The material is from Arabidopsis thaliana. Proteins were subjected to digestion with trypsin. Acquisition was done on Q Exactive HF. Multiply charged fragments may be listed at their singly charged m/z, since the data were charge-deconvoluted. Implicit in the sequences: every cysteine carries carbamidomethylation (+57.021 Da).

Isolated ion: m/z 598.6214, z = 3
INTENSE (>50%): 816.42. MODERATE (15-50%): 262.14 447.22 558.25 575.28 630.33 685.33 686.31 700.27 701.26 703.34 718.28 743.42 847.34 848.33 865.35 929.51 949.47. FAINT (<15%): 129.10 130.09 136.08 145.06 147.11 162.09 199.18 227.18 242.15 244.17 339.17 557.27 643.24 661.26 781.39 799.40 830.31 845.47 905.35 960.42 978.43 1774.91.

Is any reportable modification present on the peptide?
The answer is no.

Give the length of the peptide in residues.
16 amino acid residues.

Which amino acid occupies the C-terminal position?
Residue: lysine (K).

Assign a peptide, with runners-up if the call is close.
QATMNDGFILQQGQDK (0.99)

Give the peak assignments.
129.10: y1-H2O | 130.09: y1-NH3 | 147.11: y1 | 199.18: internal-IL-CO | 227.18: internal-IL | 242.15: internal-LQ | 262.14: y2 | 447.22: y4 | 557.27: y5-H2O | 558.25: y5-NH3 | 575.28: y5 | 661.26: b6 | 685.33: y6-H2O | 686.31: y6-NH3 | 700.27: b7-H2O | 701.26: b7-NH3 | 703.34: y6 | 718.28: b7 | 799.40: y7-NH3 | 816.42: y7 | 847.34: b8-H2O | 848.33: b8-NH3 | 865.35: b8 | 929.51: y8 | 960.42: b9-H2O | 978.43: b9

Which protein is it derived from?
Acetyl-CoA carboxylase 1 (ACC1, Q38970), residues 1313 to 1328 (shared; other genes: 3).

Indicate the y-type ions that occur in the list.
y1, y2, y4, y5, y6, y7 and y8.

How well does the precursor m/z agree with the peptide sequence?
The calculated m/z is 598.6211, so the error is +0.5 ppm.